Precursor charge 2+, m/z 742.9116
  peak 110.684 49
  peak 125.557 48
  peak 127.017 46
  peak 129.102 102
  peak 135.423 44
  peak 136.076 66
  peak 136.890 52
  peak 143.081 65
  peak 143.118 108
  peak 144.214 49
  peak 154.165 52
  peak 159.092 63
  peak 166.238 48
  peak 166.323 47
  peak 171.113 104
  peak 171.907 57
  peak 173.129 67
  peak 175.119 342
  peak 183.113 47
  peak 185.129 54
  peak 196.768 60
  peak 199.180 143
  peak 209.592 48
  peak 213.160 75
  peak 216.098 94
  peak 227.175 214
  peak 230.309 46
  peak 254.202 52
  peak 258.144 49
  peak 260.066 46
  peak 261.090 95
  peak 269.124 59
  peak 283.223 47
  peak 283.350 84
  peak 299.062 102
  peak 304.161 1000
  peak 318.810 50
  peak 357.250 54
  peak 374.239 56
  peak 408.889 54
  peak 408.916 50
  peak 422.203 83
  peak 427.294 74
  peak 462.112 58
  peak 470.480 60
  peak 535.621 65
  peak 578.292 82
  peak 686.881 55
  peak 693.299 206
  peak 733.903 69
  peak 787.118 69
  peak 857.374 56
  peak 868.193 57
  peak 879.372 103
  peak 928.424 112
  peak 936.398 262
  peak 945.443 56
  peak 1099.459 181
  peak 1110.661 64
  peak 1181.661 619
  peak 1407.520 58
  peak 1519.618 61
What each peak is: y1 = 175.12; LA internal = 185.13; a2 = 199.18; b2 = 227.18; y2 = 304.16; b4 = 427.29; parent-H2O^2 = 733.90; y8-NH3 = 928.42; y8 = 945.44; b11 = 1181.66
Putative IDs:
1) LLISLAQGNRDER [90%]
PTMs: none
Elemental formula: C62H109N21O21
Mass error: -1.4 ppm
Organism: Dicentrarchus labrax

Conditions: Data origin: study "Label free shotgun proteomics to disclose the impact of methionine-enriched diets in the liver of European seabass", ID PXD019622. The sample comes from Dicentrarchus labrax. Conditions of this sample: material: liver; time: 85 days of feeding. The digestion used trypsin. Measured on Q Exactive.